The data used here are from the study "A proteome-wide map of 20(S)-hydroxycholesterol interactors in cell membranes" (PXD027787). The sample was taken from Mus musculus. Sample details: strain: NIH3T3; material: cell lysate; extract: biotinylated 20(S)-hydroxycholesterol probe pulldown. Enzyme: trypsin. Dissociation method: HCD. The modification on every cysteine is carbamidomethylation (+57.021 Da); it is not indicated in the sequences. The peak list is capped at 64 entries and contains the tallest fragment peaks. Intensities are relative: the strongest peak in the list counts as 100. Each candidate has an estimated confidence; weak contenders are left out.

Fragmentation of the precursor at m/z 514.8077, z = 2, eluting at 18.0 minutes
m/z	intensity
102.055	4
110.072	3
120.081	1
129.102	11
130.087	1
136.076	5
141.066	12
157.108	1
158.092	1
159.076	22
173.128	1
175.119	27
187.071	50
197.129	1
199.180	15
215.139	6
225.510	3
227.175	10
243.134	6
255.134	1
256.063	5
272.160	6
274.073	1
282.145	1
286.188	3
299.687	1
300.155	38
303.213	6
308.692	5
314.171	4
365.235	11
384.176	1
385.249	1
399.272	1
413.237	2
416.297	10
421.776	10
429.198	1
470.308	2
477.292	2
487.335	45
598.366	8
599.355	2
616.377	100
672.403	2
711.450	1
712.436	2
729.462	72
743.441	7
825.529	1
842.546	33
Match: GELLEAIKR
Assignment confidence: 0.99
Next best: -
Modified residues: none; Monoisotopic mass: 1027.6026 Da; Share of listed intensity explained: 90%; Backbone bonds with an ion: 7 of 8; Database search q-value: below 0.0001; Neutral mass: 1027.601 Da
Annotation:
- 175.119: y1
- 303.213: y2
- 416.297: y3
- 487.335: y4
- 616.377: y5
- 308.692: y5 2+
- 729.462: y6
- 365.235: y6 2+
- 842.546: y7
- 421.776: y7 2+
- 187.071: b2
- 300.155: b3
- 413.237: b4
- 157.108: y1-H2O
- 158.092: y1-NH3
- 286.188: y2-NH3
- 399.272: y3-NH3
- 470.308: y4-NH3
- 598.366: y5-H2O
- 599.355: y5-NH3
- 299.687: y5-H2O 2+
- 711.450: y6-H2O
- 712.436: y6-NH3
- 477.292: y8-H2O 2+
- 282.145: b3-H2O
- 159.076: a2
- 272.160: a3
- 199.180: internal-LL-CO
- 215.139: internal-EL-CO
- 227.175: internal-LL
- 243.134: internal-EL
- 314.171: internal-LEA
- 102.055: imm E